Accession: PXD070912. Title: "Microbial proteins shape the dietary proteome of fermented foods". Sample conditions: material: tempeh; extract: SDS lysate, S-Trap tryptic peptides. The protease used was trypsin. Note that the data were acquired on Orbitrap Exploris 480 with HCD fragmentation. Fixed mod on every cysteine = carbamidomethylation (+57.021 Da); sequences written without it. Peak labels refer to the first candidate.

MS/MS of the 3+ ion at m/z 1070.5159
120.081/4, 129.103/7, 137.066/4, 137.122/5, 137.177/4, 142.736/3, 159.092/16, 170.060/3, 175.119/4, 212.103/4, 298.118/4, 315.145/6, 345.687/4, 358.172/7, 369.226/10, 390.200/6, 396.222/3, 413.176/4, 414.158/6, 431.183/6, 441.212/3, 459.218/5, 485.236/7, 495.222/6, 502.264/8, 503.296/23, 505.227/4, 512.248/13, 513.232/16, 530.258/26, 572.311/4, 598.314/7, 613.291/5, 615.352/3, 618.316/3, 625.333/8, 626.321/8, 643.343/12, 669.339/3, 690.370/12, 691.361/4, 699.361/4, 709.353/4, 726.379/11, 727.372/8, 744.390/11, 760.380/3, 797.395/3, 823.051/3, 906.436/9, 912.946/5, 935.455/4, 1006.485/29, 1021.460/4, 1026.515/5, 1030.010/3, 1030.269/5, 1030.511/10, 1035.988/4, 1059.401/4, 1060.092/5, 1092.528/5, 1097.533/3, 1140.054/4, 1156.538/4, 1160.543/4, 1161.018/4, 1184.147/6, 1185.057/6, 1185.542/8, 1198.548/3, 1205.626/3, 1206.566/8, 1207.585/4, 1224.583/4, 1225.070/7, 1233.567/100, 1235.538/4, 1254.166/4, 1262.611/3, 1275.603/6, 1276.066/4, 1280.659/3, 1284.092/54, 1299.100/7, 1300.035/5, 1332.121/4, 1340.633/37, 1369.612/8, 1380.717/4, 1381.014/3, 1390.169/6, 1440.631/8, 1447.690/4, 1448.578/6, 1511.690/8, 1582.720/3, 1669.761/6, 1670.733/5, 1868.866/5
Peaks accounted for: 1233.567 (y24++), 1284.092 (y25++), 1340.633 (y26++), 530.258 (b6+), 513.232 (b6-NH3+), 512.248 (b6-H2O+), 643.343 (b7+), 726.379 (b8-H2O+), 744.390 (b8+), 906.436 (y7+), 625.333 (b7-H2O+), 502.264 (a6+), 626.321 (b7-NH3+), 1440.631 (y12+), 727.372 (b8-NH3+), 1369.612 (y11+), 1511.690 (y13+), 129.103 (y1-H2O+), 1225.070 (y24-NH3++), 358.172 (internal-GSNV), 431.183 (b5+), 1390.169 (y27++), 1185.057 (y23++), 1669.761 (y15+), 390.200 (y3+), 1275.603 (y25-NH3++), 414.158 (b5-NH3+), 1868.866 (y17+), 413.176 (b5-H2O+), 1224.583 (y24-H2O++), 505.227 (y4+), 212.103 (b3-H2O+), 1156.538 (y22++), 1021.460 (y8+), 1332.121 (y26-NH3++), 1582.720 (y14+), 396.222 (internal-PGGLA), 618.316 (y5+)
Candidate: ATGSNVITPGGLAAMAQSAAAYNADCKLDQDK
ID confidence: 99%
Competing matches: -
Modified residues: only the fixed ones
Chemical formula: C133H217N39O49S2
Calculated mass: 3208.5129 Da
Share of listed intensity explained: 57%
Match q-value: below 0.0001
Precursor neutral mass: 3208.526 Da